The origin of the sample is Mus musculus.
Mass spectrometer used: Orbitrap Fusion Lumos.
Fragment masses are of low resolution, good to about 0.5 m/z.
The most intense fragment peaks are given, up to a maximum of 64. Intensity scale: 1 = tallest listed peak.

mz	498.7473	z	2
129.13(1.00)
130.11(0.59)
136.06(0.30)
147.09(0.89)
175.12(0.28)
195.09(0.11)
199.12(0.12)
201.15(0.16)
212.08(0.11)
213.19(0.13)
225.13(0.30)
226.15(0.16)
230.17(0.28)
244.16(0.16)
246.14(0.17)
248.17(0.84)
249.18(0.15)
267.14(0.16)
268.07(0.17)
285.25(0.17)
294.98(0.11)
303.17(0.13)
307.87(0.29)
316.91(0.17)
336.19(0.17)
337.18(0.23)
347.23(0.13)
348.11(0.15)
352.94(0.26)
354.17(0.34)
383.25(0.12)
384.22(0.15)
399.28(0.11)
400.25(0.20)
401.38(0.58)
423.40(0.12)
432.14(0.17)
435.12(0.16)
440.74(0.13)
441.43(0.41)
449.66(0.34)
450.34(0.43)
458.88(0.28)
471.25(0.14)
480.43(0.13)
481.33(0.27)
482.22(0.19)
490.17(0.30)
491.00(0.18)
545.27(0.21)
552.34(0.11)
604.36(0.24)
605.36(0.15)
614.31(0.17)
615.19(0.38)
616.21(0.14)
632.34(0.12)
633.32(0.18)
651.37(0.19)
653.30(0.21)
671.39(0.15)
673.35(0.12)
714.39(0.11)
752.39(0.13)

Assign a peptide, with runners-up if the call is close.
{"QRS(ph)PTVTK": "almost certain"}

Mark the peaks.
y1-H2O 129.13
y1 147.09
y2 248.17
p-H3PO4 2+ 449.66
b3-H3PO4 354.17
y2-H2O 230.17
y5 545.27
b6-H3PO4 651.37
b5-NH3 633.32
b2 285.25
b2-NH3 268.07
y6-H3PO4 614.31
b3-NH3 435.12
b2-H2O 267.14
y3 347.23
b7-H3PO4 752.39
b5-H3PO4 552.34